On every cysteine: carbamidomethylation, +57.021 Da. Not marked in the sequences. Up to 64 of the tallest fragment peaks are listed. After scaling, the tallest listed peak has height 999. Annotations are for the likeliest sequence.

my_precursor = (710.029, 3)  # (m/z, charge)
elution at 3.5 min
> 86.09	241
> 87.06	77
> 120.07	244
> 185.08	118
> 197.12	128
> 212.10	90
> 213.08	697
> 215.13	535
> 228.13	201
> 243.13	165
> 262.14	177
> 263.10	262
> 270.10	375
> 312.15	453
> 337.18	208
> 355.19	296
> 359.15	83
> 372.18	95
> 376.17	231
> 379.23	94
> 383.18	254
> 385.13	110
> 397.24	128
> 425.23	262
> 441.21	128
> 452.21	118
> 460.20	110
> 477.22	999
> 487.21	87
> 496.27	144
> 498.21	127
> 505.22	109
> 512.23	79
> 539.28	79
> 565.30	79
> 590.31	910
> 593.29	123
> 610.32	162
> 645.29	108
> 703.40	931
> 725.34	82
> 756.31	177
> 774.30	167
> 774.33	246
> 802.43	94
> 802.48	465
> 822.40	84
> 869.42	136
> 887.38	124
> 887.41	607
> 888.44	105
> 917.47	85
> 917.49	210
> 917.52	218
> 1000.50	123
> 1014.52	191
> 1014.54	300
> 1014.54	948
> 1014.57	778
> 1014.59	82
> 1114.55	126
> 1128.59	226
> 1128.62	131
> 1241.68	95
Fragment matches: y2 = 262.14 | y4 = 477.22 | y5 = 590.31 | y6 = 703.40 | y7 = 802.48 | y8 = 917.49 | y9 = 1014.54 | y10 = 1128.59 | y11 = 1241.68 | b4 = 505.22 | b7 = 774.33 | b8 = 887.41 | b9 = 1000.50 | b10 = 1114.55 | y4-NH3 = 460.20 | b7-H2O = 756.31 | b8-H2O = 869.42 | internal PN(+0.98)GIL = 496.27 | internal PN(+0.98)GILN = 610.32 | immonium L/I = 86.09 | immonium N = 87.06
Call: ELFDPN(+0.98)GILNPDVIITNDK, probability 65%; else ELFDPN(+0.98)GLLNPDVIITNDK, probability 30%
Mass alone cannot separate the I and L versions.
Measured neutral mass: 2127.065 Da

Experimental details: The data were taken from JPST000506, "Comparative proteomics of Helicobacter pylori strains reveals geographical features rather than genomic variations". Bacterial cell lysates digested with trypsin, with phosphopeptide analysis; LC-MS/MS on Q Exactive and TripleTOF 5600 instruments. Conditions of this sample: organism: Helicobacter pylori. Protease used: trypsin.